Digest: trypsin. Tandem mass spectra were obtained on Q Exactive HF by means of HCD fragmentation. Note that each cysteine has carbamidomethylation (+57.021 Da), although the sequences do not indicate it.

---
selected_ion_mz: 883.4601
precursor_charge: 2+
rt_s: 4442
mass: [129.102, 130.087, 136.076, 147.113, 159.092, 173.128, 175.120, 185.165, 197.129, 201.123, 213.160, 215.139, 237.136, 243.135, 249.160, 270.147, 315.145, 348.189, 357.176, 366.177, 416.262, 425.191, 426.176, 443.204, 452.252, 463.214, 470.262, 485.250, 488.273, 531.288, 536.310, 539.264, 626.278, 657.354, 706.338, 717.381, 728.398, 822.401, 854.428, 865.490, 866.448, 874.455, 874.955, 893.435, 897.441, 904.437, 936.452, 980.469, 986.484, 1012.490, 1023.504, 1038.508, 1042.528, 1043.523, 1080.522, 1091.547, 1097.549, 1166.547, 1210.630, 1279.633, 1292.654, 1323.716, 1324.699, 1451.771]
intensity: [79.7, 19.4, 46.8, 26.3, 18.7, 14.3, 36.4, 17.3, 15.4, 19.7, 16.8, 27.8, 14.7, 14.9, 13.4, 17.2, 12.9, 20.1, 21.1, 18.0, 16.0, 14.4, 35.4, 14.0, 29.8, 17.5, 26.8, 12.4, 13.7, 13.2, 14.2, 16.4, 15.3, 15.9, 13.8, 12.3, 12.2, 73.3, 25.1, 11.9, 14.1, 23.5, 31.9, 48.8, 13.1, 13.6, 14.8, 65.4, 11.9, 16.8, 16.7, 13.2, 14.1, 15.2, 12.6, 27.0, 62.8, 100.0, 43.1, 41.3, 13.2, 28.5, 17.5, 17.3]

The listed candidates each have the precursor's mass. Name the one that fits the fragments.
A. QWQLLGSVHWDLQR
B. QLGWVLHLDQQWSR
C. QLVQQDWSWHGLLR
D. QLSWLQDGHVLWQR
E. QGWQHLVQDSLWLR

A (QWQLLGSVHWDLQR).

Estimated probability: 99%
Assigned peaks: y9 (1097.55); y10 (1210.63); y1 (175.12); b3-17 (426.18); p-17^2 (874.96); y11 (1323.72); y6 (854.43); p-18^2 (874.46); internal DLQ (357.18); imm(W) (159.09); y12 (1451.77); y8-17 (1023.50); b4-17 (539.26); y3 (416.26); b3-18 (425.19); b3 (443.20); y4 (531.29); b2 (315.15); y9-17 (1080.52)
Likely interfering peptide: STVSLIWSAPVYDGGSK/2 at m/z 883.95, with y1 (147.11); y4 (348.19); y5 (463.21); b5 (488.27); y6 (626.28); y8 (822.40); y9 (893.44); y10 (980.47); y11 (1166.55); y12 (1279.63)